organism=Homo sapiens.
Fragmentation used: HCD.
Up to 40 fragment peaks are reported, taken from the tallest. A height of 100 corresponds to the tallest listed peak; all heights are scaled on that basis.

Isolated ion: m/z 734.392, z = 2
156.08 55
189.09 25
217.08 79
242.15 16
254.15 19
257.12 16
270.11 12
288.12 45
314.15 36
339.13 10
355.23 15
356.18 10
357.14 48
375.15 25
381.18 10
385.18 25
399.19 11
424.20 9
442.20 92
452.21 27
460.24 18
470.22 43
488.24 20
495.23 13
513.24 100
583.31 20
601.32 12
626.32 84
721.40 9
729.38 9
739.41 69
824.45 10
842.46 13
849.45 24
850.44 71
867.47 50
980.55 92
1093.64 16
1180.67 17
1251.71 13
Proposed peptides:
  SEASLLQLLAGAGTH [0.99]
Monoisotopic mass: 1466.7729 Da; Cleavages seen: 13 of 14; Protein match: Pleckstrin homology domain-containing family G member 5 (PLEKHG5, O94827); Residues: 878-892; Observed mass: 1466.769 Da; Order taken from the database: S1-E2
Explained peaks: 156.08 y1, 189.09 a2, 217.08 b2, 242.15 LQ internal, 257.12 y2, 270.11 b3-H2O, 288.12 b3, 314.15 y3, 355.23 LLQ internal, 357.14 b4-H2O, 375.15 b4, 385.18 y4, 424.20 y5-H2O, 442.20 y5, 460.24 a5, 470.22 b5-H2O, 488.24 b5, 495.23 y6-H2O, 513.24 y6, 583.31 b6-H2O, 601.32 b6, 626.32 y7, 721.40 y8-H2O, 729.38 b7, 739.41 y8, 824.45 b8-H2O, 842.46 b8, 849.45 y9-H2O, 850.44 y9-NH3, 867.47 y9, 980.55 y10, 1093.64 y11, 1180.67 y12, 1251.71 y13